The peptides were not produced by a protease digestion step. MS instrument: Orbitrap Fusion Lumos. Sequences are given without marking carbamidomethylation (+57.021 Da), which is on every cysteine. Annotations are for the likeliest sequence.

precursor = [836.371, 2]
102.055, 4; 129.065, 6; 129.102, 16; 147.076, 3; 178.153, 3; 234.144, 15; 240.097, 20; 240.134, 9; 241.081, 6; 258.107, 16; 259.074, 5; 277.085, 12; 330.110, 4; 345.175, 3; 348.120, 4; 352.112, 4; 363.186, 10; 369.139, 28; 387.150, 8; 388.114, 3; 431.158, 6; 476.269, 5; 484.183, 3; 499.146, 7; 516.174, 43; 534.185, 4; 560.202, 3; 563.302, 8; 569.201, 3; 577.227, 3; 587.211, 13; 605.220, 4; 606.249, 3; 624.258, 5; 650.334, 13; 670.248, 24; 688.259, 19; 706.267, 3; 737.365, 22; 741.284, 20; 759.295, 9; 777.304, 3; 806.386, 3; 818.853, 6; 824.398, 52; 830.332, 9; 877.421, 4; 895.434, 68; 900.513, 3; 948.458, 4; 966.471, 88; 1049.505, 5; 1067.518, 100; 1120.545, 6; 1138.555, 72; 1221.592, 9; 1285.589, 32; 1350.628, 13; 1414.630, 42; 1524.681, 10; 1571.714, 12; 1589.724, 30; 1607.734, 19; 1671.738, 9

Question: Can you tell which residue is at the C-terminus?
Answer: Serine, written S.

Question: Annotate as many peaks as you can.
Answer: 234.144: y(2), 363.186: y(3), 476.269: y(4), 563.302: y(5), 650.334: y(6), 737.365: y(7), 824.398: y(8), 895.434: y(9), 966.471: y(10), 1067.518: y(11), 1138.555: y(12), 1285.589: y(13), 1414.630: y(14), 258.107: b(2), 387.150: b(3), 534.185: b(4), 605.220: b(5), 706.267: b(6), 777.304: b(7), 345.175: y(3)-H2O, 806.386: y(8)-H2O, 877.421: y(9)-H2O, 948.458: y(10)-H2O, 1049.505: y(11)-H2O, 1120.545: y(12)-H2O, 1221.592: y(13)-CH4SO, 1350.628: y(14)-CH4SO, 1524.681: y(15)-H2O, 240.097: b(2)-H2O, 241.081: b(2)-NH3, 369.139: b(3)-H2O, 516.174: b(4)-H2O, 587.211: b(5)-H2O, 688.259: b(6)-H2O, 759.295: b(7)-H2O, 830.332: b(8)-H2O, 102.055: a(1), 577.227: a(5), 1671.738: precursor, 259.074: internal EM(+15.99)-H2O, 277.085: internal EM(+15.99), 330.110: internal EM(+15.99)A-H2O, 348.120: internal EM(+15.99)A

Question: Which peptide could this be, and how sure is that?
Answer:
#1 EQEM(+15.99)ATAASSSSLEKS, probability 0.99

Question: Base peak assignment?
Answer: That's y(11) at m/z 1067.518, in other words the last 11 residues (TAASSSSLEKS), charge 1+.

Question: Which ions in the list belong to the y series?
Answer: y2, y3, y4, y5, y6, y7, y8, y9, y10, y11, y12, y13 and y14.

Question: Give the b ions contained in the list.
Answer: b2, b3, b4, b5, b6 and b7.